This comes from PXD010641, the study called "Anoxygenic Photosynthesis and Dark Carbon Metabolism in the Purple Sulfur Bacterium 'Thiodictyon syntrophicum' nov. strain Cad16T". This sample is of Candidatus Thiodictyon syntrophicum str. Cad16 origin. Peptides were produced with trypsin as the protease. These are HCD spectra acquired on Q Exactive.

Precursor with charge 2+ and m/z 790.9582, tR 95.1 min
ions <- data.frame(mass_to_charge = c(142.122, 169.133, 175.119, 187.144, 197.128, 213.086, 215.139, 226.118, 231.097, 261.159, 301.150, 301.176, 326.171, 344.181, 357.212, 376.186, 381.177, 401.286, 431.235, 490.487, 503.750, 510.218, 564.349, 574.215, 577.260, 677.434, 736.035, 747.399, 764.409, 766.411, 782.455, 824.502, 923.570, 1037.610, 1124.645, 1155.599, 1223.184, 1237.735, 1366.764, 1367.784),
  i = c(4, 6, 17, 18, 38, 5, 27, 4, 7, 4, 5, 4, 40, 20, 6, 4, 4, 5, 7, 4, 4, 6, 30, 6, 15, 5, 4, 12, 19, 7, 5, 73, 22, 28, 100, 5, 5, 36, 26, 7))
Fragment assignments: y1 (175.119); a2 (187.144); b2-H2O (197.128); internal TE-H2O (213.086); b2 (215.139); internal TE (231.097); internal FL (261.159); internal SNV (301.150); b3-H2O (326.171); b3 (344.181); y3 (401.286); y4 (564.349); y5 (677.434); y6 (824.502); y7 (923.570); y8 (1037.610); y9 (1124.645); y10 (1237.735); y11 (1366.764)
Top candidate: ITEISNVFLYLIR (confident)
Elemental formula: C75H121N17O20 | Matched intensity: 79% | Cleavages seen: 10 of 12 | Protein: Hemerythrin-like domain-containing protein (THSYN_01150, A0A2K8U2Q8) | Organism: Candidatus Thiodictyon | Observed mass: 1579.902 Da | Order not fixed by the main ion series: I1-T2